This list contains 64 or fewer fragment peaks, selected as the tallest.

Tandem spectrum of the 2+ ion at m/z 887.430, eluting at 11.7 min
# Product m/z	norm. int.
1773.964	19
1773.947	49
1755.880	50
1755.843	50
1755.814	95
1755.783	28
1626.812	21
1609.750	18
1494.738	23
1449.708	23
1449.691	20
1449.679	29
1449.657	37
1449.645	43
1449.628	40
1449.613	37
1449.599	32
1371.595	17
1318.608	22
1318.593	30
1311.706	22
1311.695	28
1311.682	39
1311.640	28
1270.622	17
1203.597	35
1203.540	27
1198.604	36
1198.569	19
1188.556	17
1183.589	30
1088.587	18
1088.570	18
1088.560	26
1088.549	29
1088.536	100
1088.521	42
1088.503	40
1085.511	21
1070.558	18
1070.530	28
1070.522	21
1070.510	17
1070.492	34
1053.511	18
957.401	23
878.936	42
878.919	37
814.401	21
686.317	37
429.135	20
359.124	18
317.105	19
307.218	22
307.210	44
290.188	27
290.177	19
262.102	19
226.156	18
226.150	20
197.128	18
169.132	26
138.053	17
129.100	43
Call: KPVMDDQRDLISNNE, probability 0.99
Elemental formula: C72H120N22O28S
Monoisotopic mass: 1772.8363 Da
Backbone bonds with an ion: 11 of 14
Protein: HLA class II histocompatibility antigen gamma chain (CD74, P04233)
Protein positions: 14-28
Order taken from the database: K1-P2, R8-D9, S12-N13
Assignments: 1088.536 [y9]; 307.210 [b3-H2O]; 1449.628 [y12]; 1311.682 [b11]; 686.317 [b6]; 878.919 [precursor-NH3++]; 1198.604 [b10]; 1318.593 [y11]; 1203.540 [y10]; 1494.738 [b13-H2O]; 814.401 [b7]; 1626.812 [b14]; 1085.511 [b9]; 1070.522 [y9-H2O]; 262.102 [y2]; 226.156 [b2]; 1609.750 [b14-NH3]; 359.124 [y3-NH3]

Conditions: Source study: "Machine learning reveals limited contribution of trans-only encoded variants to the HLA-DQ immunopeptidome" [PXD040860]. This one is from Homo sapiens. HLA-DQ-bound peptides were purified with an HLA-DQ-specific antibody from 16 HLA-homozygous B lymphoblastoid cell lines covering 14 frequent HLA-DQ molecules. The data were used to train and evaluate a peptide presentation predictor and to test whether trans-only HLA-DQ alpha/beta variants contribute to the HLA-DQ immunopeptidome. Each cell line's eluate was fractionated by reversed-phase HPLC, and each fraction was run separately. The sample: run type: fraction series; strain: IHW09031; material: HLA-homozygous B lymphoblastoid cells; medium: RPMI with 15% fetal bovine serum and sodium pyruvate; extract: HLA-DQ-bound peptides (SPVL3 antibody affinity eluate); fraction: RP-HPLC fraction 18. Was there a digestion step? No, the peptides were measured without protease treatment. Note that the instrument was TripleTOF 5600.